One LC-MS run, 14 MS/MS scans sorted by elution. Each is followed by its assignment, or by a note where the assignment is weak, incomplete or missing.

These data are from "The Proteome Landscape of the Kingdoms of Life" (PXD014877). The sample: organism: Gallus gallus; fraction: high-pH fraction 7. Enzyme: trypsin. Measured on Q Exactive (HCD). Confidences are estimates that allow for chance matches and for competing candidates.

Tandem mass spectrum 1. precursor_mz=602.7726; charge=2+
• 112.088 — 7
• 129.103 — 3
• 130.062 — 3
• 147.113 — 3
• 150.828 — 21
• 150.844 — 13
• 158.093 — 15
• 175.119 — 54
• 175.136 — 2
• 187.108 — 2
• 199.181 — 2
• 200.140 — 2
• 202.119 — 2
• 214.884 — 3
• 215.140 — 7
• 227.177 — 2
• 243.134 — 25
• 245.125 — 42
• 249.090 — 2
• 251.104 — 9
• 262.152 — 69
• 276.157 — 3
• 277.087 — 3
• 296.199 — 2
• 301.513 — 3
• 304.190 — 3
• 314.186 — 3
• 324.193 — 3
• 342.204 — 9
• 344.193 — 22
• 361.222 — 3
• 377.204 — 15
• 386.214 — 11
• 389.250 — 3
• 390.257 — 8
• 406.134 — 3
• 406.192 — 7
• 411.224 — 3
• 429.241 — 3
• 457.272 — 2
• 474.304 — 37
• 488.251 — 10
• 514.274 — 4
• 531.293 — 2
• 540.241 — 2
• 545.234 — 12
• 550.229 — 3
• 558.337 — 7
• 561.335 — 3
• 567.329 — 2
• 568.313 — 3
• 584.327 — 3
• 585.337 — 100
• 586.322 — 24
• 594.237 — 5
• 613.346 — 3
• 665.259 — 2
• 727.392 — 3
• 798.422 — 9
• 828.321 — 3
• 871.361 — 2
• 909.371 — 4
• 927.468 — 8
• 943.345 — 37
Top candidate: M(+15.99)EEANVQPNR at M+1 [90%]
Monoisotopic mass: 1202.5350 Da
Backbone bonds with an ion: 7 of 9
Assignments: R-NH3 immonium at 112.088; y1-NH3 at 158.093; y1 at 175.119; a2 at 249.090; b2 at 277.087; y3 at 386.214; b3 at 406.134; y4 at 514.274; y5 at 613.346; y6 at 727.392; y7 at 798.422; y8 at 927.468

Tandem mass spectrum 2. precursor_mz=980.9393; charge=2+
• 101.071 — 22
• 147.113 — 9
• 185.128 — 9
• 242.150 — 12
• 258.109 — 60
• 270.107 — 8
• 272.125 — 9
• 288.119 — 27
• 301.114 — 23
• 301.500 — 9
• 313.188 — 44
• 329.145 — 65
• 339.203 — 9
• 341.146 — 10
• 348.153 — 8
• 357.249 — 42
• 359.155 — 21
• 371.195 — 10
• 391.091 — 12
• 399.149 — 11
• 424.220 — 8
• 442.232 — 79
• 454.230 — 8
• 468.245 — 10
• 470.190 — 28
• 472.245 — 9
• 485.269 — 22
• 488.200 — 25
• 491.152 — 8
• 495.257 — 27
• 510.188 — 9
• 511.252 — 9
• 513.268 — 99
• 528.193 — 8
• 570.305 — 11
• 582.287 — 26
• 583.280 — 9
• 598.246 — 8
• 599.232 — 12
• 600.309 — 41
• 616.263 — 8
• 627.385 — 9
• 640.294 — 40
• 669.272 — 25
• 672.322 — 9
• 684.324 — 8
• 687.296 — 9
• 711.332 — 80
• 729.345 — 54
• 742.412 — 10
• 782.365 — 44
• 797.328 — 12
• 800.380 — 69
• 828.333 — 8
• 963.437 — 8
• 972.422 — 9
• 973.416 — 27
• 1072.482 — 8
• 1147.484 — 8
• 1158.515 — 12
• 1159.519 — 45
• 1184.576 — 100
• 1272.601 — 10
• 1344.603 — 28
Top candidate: DQGASTEISVASQ(+0.98)DEHTGK [50%]
Assignments: Q immonium at 101.071; y1 at 147.113; b3 at 301.114; y6-NH3 at 669.272; y7-H2O at 797.328; precursor-NH3 2+ at 972.422; y9 at 973.416; y10 at 1072.482; y11 at 1159.519; y12 at 1272.601

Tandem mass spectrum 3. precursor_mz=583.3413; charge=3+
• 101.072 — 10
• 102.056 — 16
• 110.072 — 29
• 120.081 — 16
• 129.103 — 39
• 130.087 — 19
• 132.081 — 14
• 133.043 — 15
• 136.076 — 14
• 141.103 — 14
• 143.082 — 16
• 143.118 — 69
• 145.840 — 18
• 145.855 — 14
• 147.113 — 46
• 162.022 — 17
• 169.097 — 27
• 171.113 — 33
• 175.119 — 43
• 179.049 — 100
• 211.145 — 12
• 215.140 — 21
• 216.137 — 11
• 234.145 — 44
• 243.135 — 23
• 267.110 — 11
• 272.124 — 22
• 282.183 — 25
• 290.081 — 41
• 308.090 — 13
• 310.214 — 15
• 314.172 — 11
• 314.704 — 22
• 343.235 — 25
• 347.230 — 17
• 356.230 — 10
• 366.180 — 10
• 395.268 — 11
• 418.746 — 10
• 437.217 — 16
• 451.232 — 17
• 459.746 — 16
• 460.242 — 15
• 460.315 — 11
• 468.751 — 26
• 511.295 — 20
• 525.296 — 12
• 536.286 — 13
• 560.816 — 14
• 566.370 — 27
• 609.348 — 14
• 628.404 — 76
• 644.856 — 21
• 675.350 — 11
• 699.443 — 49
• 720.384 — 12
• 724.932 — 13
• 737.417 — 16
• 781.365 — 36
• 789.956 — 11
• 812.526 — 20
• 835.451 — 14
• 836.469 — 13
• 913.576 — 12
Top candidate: AVEHVNK(+57.02)TIAPALISK [75%]
Assignments: E immonium at 102.056; H immonium at 110.072; y1-H2O at 129.103; y1-NH3 at 130.087; AP-CO internal at 141.103; a2 at 143.118; y1 at 147.113; AP internal at 169.097; b2 at 171.113; TI internal at 215.140; y2-H2O at 216.137; y2 at 234.145; EH internal at 267.110; IAP internal at 282.183; y6 2+ at 314.704; y3 at 347.230; VEH internal at 366.180; PALI internal at 395.268; b4 at 437.217; b8-H2O 2+ at 459.746; b8-NH3 2+ at 460.242; y4 at 460.315; b8 2+ at 468.751; b9 2+ at 525.296; b5 at 536.286; b10 2+ at 560.816; y6 at 628.404; b12 2+ at 644.856; y7 at 699.443; y13 2+ at 724.932; y8 at 812.526; b7 at 835.451; y9 at 913.576

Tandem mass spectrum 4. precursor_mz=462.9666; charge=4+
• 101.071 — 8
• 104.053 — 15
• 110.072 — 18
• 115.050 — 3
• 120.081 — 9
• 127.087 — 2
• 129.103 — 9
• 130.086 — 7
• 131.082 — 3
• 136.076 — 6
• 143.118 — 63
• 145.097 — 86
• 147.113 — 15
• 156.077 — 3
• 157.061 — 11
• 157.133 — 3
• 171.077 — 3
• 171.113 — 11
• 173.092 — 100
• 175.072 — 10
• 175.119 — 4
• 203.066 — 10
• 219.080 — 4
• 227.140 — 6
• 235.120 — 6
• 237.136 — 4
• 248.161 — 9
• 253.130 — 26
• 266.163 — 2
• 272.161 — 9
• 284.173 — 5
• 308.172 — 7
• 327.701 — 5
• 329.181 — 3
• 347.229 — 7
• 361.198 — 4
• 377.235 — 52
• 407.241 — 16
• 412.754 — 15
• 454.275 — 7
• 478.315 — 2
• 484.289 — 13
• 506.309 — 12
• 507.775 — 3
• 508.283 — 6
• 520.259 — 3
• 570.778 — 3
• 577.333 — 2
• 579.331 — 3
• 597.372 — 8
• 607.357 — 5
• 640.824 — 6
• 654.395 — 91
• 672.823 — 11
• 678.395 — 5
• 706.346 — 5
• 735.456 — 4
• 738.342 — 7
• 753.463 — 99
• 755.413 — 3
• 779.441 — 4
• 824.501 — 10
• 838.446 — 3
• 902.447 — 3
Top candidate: GISDMGFTHM(+15.99)TEIQHK at M+1 [99%]
Monoisotopic mass: 1846.8342 Da
Backbone bonds with an ion: 9 of 15
From protein: ATP-dependent RNA helicase (DDX18, A0A8V0ZNU6)
Assignments: Q immonium at 101.071; M immonium at 104.053; H immonium at 110.072; F immonium at 120.081; y1-H2O at 129.103; y1-NH3 at 130.086; a2 at 143.118; y1 at 147.113; b2 at 171.113; y2-H2O at 266.163; y2 at 284.173; y8 2+ at 520.259; y9 2+ at 570.778; y11-CH4SO 2+ at 640.824; y11 2+ at 672.823; y12-CH4SO 2+ at 706.346; y12 2+ at 738.342; y6 at 755.413; y7-CH4SO at 838.446; y7 at 902.447

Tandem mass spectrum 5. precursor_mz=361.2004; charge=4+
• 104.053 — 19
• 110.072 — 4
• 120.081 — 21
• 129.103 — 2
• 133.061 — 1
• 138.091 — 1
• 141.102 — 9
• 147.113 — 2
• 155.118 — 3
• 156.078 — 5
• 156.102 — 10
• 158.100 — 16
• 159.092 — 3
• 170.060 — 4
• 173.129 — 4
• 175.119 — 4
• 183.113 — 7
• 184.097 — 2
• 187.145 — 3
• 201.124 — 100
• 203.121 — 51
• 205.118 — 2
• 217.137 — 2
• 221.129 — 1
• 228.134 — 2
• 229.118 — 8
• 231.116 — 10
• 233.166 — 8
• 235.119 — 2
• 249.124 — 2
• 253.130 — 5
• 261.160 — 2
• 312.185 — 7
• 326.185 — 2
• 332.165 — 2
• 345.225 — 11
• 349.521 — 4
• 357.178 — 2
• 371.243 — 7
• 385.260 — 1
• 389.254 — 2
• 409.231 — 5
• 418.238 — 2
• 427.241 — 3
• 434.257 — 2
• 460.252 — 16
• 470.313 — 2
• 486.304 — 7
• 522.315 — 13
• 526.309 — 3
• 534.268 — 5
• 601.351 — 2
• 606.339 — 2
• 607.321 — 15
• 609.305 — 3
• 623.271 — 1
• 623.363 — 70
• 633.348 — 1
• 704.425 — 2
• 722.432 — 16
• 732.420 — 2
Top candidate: INEAFDLLHK(+57.02)GK [35%]
Assignments: H immonium at 110.072; F immonium at 120.081; y1-H2O at 129.103; y1 at 147.113; b2 at 228.134; b3 at 357.178; y3-H2O at 371.243; y3 at 389.254; y7 2+ at 434.257; y4 at 526.309

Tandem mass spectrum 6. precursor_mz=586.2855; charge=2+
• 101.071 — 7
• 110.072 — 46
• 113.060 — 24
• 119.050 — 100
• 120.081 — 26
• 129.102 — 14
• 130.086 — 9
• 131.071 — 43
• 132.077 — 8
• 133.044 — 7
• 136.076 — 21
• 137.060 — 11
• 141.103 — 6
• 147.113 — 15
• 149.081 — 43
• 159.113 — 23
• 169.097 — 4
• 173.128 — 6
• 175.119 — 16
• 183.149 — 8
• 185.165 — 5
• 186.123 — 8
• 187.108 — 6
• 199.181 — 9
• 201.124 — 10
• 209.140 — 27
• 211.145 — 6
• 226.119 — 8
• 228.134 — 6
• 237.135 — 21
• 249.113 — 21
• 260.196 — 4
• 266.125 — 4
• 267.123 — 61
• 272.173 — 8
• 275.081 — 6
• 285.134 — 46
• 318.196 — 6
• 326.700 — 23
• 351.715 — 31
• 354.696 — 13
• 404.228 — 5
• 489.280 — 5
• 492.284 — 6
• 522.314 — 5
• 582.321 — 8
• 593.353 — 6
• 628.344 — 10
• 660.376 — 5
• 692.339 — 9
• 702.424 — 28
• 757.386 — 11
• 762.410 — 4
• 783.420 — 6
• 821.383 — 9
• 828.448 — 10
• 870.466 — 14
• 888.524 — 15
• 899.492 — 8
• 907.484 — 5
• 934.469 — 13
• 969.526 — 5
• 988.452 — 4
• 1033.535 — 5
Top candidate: DLC(+57.02)W(+3.99)AHLPR [40%]
Assignments: H immonium at 110.072; C(cam) immonium at 133.044; y1 at 175.119; a2 at 201.124; y2 at 272.173; y4 at 522.314; y5 at 593.353; y6 at 783.420

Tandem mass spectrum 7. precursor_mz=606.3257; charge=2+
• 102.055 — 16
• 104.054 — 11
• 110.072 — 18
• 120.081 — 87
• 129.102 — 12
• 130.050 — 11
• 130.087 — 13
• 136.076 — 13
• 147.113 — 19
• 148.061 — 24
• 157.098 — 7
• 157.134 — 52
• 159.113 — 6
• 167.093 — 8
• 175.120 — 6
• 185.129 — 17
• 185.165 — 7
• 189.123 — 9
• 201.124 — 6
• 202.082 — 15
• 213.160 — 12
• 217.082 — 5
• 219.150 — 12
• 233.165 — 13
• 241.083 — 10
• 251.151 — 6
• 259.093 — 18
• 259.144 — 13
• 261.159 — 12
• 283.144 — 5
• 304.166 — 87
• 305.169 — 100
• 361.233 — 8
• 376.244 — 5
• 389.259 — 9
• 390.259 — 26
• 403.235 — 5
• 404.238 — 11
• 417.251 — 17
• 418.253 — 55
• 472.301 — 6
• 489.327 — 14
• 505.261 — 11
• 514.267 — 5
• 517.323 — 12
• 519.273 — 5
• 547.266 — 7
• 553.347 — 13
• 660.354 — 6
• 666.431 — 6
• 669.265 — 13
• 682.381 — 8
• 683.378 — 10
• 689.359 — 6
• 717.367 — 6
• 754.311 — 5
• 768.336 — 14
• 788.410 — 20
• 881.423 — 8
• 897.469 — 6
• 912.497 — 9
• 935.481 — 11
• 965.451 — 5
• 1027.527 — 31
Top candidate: ALDDMIH(+57.02)VLK [70%]
Assignments: M immonium at 104.054; H immonium at 110.072; y1-H2O at 129.102; y1-NH3 at 130.087; y1 at 147.113; a2 at 157.134; b2 at 185.129; y8-H2O 2+ at 505.261; y8 2+ at 514.267; y4 at 553.347; y5 at 666.431; y7 at 912.497; y8 at 1027.527

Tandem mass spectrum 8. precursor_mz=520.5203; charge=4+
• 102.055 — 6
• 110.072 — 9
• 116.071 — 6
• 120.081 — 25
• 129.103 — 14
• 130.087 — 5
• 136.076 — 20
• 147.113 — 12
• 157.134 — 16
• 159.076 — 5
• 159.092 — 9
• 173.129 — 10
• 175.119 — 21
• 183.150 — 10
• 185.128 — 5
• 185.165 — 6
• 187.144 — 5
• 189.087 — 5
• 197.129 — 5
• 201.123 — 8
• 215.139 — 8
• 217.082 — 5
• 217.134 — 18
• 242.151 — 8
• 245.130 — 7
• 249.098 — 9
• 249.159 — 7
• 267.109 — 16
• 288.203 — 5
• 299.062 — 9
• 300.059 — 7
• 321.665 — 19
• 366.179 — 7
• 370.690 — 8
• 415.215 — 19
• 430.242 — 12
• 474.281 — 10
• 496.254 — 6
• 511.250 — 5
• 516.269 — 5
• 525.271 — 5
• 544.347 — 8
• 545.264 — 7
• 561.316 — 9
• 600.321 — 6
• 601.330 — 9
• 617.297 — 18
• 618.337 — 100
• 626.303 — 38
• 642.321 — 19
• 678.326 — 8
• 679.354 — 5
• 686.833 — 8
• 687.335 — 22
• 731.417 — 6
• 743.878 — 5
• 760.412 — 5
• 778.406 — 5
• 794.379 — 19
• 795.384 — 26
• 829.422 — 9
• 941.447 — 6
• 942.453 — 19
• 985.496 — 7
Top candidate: EHVNK(+57.02)IGVDSDPIGSWLR [65%]
Assignments: a1 at 102.055; H immonium at 110.072; W immonium at 159.092; y1 at 175.119; b2-H2O at 249.098; b2 at 267.109; y2 at 288.203; b3 at 366.179; y3 at 474.281; precursor-NH3 4+ at 516.269; b9 2+ at 525.271; y4 at 561.316; y5-H2O at 600.321; b11-H2O 2+ at 617.297; y5 at 618.337; b11 2+ at 626.303; y12-H2O 2+ at 642.321; y6 at 731.417; b6-H2O at 760.412

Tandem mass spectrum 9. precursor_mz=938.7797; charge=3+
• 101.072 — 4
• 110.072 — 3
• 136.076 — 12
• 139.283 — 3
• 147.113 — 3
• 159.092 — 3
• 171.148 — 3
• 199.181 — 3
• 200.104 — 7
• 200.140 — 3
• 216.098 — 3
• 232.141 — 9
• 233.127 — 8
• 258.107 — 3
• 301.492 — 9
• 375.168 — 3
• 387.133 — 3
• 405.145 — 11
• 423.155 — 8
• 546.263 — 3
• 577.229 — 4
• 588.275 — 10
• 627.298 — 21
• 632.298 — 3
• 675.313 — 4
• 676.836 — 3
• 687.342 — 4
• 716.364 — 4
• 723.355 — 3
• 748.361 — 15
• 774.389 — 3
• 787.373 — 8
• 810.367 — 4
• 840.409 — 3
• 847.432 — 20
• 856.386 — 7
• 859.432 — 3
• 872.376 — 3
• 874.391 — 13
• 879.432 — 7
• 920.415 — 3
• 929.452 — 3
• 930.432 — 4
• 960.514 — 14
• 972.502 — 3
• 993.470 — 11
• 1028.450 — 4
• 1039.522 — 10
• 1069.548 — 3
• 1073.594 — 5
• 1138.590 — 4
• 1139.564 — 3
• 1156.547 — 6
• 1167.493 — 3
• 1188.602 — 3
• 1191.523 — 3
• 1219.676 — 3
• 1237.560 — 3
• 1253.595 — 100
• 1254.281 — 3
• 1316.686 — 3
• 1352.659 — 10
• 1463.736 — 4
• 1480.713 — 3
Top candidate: STSM(+15.99)PGPLSPGYAAQVPYNYNQLEGR at M+1 [99%]
Monoisotopic mass: 2812.3126 Da
Backbone bonds with an ion: 13 of 25
From protein: Spectrin beta chain (SPTBN1, A0A1D5P797)
Assignments: Q immonium at 101.072; Y immonium at 136.076; AQ internal at 200.104; y2 at 232.141; b3-H2O at 258.107; PYN internal at 375.168; b4-H2O at 405.145; b4 at 423.155; b6 at 577.229; PGYAAQ internal at 588.275; y10 2+ at 627.298; y11 2+ at 676.836; y6 at 716.364; b8 at 787.373; b9-H2O at 856.386; b9 at 874.391; y7 at 879.432; y8 at 993.470; y9 at 1156.547; b12 at 1191.523; y10 at 1253.595; y11 at 1352.659; y12 at 1480.713

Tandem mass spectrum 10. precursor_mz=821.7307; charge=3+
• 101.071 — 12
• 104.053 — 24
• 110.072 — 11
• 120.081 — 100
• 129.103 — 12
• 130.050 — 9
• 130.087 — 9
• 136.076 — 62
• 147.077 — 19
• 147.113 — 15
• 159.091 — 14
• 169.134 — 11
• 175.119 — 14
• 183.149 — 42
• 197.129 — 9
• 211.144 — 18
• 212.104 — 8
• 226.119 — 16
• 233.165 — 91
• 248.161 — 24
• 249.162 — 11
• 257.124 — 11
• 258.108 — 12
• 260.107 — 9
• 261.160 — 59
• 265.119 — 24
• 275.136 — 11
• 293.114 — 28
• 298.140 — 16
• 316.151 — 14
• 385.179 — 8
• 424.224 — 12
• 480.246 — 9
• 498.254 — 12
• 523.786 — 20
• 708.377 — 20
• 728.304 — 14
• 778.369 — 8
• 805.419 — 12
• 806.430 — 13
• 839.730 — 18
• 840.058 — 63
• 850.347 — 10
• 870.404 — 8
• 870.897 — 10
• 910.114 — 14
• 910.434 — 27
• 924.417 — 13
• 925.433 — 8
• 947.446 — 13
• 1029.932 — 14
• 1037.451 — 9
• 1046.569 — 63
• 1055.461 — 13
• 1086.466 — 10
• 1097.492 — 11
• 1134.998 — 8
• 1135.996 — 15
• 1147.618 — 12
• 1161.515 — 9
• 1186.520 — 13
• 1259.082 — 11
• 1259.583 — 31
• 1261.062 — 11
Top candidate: EQTMHTPVMMQTPQLTSTIMR at M+2 [90%]
Monoisotopic mass: 2460.1633 Da
Backbone bonds with an ion: 9 of 20
From protein: Cohesin subunit SA (STAG2, A0A8V0YJI9)
Assignments: Q immonium at 101.071; M immonium at 104.053; H immonium at 110.072; y1 at 175.119; b2 at 258.108; y9 2+ at 523.786; y6 at 708.377; b6 at 728.304; b8 at 924.417; b9-H2O at 1037.451; y9 at 1046.569; b9 at 1055.461; y10 at 1147.618; b10 at 1186.520

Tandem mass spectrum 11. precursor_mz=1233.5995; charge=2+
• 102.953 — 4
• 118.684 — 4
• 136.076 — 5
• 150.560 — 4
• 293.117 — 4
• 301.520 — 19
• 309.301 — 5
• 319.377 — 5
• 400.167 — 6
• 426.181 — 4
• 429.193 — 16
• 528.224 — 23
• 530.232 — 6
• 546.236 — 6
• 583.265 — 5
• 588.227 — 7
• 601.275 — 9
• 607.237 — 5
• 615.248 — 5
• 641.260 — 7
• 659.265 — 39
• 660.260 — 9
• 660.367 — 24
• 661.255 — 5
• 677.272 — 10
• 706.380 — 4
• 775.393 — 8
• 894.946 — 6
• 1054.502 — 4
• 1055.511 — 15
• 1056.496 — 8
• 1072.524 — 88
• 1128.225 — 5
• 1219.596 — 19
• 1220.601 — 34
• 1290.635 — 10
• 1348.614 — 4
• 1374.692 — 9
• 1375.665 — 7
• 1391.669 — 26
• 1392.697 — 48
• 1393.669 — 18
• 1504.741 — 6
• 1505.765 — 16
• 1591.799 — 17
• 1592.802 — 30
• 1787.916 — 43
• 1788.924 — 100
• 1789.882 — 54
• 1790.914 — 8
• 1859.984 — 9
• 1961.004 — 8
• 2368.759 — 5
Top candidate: GAGMGMTAPVSITAFPAEDGSLQQK at M+2 [90%]
Monoisotopic mass: 2463.1774 Da
Backbone bonds with an ion: 8 of 24
From protein: Heme-binding protein 1 (HEBP1, Q5ZMB2)
Assignments: b7-H2O at 588.227; b8-H2O at 659.265; y6 at 660.367; b8 at 677.272; y7 at 775.393; y10-H2O at 1054.502; b12-H2O at 1055.511; y10 at 1072.524; y11 at 1219.596; y11 isotope at 1220.601; y12 at 1290.635; y13 at 1391.669; y15 at 1591.799; y15 isotope at 1592.802; y17 at 1787.916; y17 isotope at 1788.924

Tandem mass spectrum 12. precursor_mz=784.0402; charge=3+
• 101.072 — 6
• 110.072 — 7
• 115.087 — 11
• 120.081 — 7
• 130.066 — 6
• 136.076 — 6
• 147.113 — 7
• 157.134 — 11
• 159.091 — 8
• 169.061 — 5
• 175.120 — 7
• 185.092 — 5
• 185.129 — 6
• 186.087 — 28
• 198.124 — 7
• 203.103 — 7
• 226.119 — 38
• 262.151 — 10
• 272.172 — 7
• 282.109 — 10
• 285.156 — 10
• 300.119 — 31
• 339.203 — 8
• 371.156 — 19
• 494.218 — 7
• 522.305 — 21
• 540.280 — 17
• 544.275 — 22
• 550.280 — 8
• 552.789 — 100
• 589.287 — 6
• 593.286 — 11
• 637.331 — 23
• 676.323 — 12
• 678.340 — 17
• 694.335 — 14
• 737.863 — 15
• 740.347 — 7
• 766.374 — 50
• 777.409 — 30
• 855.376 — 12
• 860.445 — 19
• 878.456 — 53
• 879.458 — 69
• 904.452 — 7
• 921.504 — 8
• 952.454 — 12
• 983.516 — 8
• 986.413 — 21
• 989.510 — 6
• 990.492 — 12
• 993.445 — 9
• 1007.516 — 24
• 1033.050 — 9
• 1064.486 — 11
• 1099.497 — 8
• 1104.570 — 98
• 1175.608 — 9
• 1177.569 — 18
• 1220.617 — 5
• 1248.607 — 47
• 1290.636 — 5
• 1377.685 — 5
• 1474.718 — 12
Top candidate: TTTHVPWELGQIMDSETFEK at M+1 [90%]
Monoisotopic mass: 2348.0995 Da
Backbone bonds with an ion: 9 of 19
From protein: CAAX prenyl protease (ZMPSTE24, A0A1L1RJ89)
Assignments: Q immonium at 101.072; H immonium at 110.072; F immonium at 120.081; y1 at 147.113; W immonium at 159.091; b2-H2O at 185.092; b2 at 203.103; b5 at 540.280; b6 at 637.331; y6 at 740.347; y7 at 855.376; b8 at 952.454; y8 at 986.413; y9 at 1099.497

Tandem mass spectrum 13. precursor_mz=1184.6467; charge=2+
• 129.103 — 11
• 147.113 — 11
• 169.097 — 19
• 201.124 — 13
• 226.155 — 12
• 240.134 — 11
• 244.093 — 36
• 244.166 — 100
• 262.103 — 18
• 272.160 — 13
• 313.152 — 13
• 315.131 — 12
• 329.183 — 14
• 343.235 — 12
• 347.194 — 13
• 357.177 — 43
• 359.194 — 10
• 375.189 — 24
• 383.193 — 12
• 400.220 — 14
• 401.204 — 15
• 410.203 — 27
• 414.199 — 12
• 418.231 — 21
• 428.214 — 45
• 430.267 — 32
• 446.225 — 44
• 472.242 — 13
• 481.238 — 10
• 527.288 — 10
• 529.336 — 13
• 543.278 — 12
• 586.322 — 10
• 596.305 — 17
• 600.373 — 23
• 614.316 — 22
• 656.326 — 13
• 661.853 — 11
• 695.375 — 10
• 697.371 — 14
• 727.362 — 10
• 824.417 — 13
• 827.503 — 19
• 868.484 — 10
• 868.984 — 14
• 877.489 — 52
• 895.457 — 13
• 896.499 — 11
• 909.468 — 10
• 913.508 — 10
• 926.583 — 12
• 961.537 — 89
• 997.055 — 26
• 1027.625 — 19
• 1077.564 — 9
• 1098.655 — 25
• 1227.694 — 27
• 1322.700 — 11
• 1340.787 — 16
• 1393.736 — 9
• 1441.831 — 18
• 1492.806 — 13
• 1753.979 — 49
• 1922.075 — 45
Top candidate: SSSLAPAPSQTLEATVQVAVSVPK at M+1 [99%]
Monoisotopic mass: 2366.2693 Da
Backbone bonds with an ion: 17 of 23
From protein: Eukaryotic translation initiation factor 4 gamma 1 (EIF4G1, A0A8V0Z8Y0)
Assignments: y1-H2O at 129.103; y1 at 147.113; AP internal at 169.097; SL internal at 201.124; y2-H2O at 226.155; APA internal at 240.134; b3-H2O at 244.093; y2 at 244.166; b3 at 262.103; SLA internal at 272.160; PSQ internal at 313.152; TVQ internal at 329.183; y3 at 343.235; a4 at 347.194; b4-H2O at 357.177; SSLA internal at 359.194; b4 at 375.189; ATVQ internal at 400.220; EATV internal at 401.204; PSQT internal at 414.199; a5 at 418.231; b5-H2O at 428.214; y4 at 430.267; b5 at 446.225; QTLE internal at 472.242; PSQTL internal at 527.288; y5 at 529.336; b6 at 543.278; a7 at 586.322; b7-H2O at 596.305; y6 at 600.373; b7 at 614.316; PSQTLE internal at 656.326; y8 at 827.503; y17-H2O 2+ at 868.484; y17-NH3 2+ at 868.984; y17 2+ at 877.489; y19 2+ at 961.537; y20 2+ at 997.055; y10 at 1027.625; y11 at 1098.655; y12 at 1227.694; y13 at 1340.787; y14 at 1441.831; y17 at 1753.979; y19 at 1922.075

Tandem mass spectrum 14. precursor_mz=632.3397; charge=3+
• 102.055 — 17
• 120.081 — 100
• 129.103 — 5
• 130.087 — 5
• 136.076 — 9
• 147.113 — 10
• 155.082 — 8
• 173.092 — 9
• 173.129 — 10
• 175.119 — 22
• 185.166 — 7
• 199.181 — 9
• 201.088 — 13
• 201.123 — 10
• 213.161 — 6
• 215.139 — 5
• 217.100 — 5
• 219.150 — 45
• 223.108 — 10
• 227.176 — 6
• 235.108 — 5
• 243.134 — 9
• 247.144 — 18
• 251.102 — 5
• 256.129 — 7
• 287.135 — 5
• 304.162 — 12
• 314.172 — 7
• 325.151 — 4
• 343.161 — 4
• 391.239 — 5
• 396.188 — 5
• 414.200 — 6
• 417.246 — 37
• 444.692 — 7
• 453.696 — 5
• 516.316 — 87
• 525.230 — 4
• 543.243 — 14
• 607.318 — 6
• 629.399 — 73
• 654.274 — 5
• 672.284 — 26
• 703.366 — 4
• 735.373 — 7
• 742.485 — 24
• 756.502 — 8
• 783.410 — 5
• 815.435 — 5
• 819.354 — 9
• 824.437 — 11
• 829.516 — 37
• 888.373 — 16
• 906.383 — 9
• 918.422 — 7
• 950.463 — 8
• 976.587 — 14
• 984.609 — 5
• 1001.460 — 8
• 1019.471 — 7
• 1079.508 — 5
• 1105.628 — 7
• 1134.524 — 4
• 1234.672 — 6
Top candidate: VFPGTSAEEFSLIVIER at M+1 [99%]
Monoisotopic mass: 1892.9884 Da
Backbone bonds with an ion: 11 of 16
Assignments: E immonium at 102.055; F immonium at 120.081; PG internal at 155.082; AE-CO internal at 173.092; SL-CO internal at 173.129; y1 at 175.119; IV-CO internal at 185.166; LI-CO internal at 199.181; AE internal at 201.088; SL internal at 201.123; IV internal at 213.161; IE-CO internal at 215.139; FS-H2O internal at 217.100; a2 at 219.150; LI internal at 227.176; FS internal at 235.108; IE internal at 243.134; b2 at 247.144; PGT internal at 256.129; y2-NH3 at 287.135; y2 at 304.162; PGTS internal at 343.161; PGTSA internal at 414.200; y3 at 417.246; y4 at 516.316; PGTSAE internal at 543.243; y5 at 629.399; y6 at 742.485; y15-H2O 2+ at 815.435; y15 2+ at 824.437; y7 at 829.516; b9 at 918.422; y8 at 976.587; y9 at 1105.628; y10 at 1234.672